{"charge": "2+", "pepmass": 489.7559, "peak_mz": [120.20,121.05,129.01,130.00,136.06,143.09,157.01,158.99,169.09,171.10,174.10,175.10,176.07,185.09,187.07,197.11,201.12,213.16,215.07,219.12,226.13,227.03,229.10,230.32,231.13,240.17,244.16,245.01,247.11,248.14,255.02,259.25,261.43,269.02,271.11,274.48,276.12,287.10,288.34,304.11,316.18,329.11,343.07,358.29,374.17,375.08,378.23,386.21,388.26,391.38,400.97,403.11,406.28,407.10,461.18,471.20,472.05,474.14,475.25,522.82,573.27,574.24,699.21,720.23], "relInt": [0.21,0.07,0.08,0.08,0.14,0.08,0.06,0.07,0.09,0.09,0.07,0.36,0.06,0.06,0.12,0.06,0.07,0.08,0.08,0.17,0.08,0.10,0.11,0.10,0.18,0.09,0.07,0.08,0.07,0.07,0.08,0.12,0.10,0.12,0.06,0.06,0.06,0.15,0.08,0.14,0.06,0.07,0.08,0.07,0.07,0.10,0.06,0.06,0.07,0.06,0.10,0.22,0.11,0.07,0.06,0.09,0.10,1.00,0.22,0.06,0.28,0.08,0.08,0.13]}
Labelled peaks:
474.14: y4
175.10: y1
573.27: y5
403.11: y3
475.25: y4 iso1
120.20: Imm-F
231.13: a2
287.10: y2-NH3 or y5++
304.11: y2
720.23: y6
259.25: b2
406.28: b3
574.24: y5 iso1
388.26: b3-H2O
157.01: y1-H2O
378.23: a3
386.21: y3-NH3
Candidate peptides:
* [Ammonia-loss]-QFFVAVER - 0.99
Calculated monoisotopic mass: 977.4971 Da
Precursor mass error: +0.2 ppm
Share of listed intensity explained: 47%
Bonds covered: 6 of 7
Residues the ladder does not order: Q1-F2

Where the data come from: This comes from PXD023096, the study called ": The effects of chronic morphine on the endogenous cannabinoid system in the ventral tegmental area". Species: Rattus norvegicus. Experimental condition: strain: Sprague Dawley; material: ventral tegmental area tissue; extract: RIPA lysate, SDS-PAGE in-gel trypsin digest. Measurements were performed with Orbitrap Fusion Lumos as the instrument. Fragment m/z values are accurate only to about 0.5.